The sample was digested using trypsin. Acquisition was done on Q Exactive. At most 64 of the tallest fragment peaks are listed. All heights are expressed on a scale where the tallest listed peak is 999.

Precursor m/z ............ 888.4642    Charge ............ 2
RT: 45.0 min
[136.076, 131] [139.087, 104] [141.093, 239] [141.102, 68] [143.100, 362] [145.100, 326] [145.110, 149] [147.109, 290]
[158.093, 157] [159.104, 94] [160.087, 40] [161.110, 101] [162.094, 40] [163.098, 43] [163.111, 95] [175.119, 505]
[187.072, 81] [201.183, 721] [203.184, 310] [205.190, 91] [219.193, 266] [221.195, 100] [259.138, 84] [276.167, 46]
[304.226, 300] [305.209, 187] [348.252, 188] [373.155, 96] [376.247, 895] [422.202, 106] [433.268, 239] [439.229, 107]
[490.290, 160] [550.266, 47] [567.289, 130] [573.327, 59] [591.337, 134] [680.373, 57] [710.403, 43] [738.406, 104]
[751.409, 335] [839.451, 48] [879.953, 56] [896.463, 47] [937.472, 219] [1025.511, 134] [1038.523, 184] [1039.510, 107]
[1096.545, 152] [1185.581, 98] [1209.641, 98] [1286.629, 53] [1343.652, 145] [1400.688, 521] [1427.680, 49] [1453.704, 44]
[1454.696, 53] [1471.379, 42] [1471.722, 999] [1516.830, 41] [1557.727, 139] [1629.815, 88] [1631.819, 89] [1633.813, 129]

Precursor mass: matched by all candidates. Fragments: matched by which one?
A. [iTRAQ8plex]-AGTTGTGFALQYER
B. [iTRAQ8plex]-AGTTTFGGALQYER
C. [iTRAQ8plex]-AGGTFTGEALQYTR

C, namely [iTRAQ8plex]-AGGTFTGEALQYTR. Matches (b and y ions) = 5 for A, 5 for B and 22 for C.

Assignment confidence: confident, 99%
Peak identities: 175.119 = y1 +R, 276.167 = y2 +T, 439.229 = y3 +Y, 567.289 = y4 +Q, 680.373 = y5 +L, 751.409 = y6 +A, 937.472 = y8 +GE, 1038.523 = y9 +T, 1185.581 = y10 +F, 1286.629 = y11 +T, 1343.652 = y12 +G, 1400.688 = y13 +G, 376.247 = b1 +[iTRAQ8plex]-A, 433.268 = b2 +G, 490.290 = b3 +G, 591.337 = b4 +T, 738.406 = b5 +F, 839.451 = b6 +T, 896.463 = b7 +G, 1025.511 = b8 +E, 1096.545 = b9 +A, 1209.641 = b10 +L, 158.093 = y1-NH3, 259.138 = y2-NH3, 422.202 = y3-NH3, 550.266 = y4-NH3, 573.327 = b4-H2O, 348.252 = a1, 879.953 = precursor-NH3++, 187.072 = int GE, 136.076 = immonium Y, 305.209 = tag ion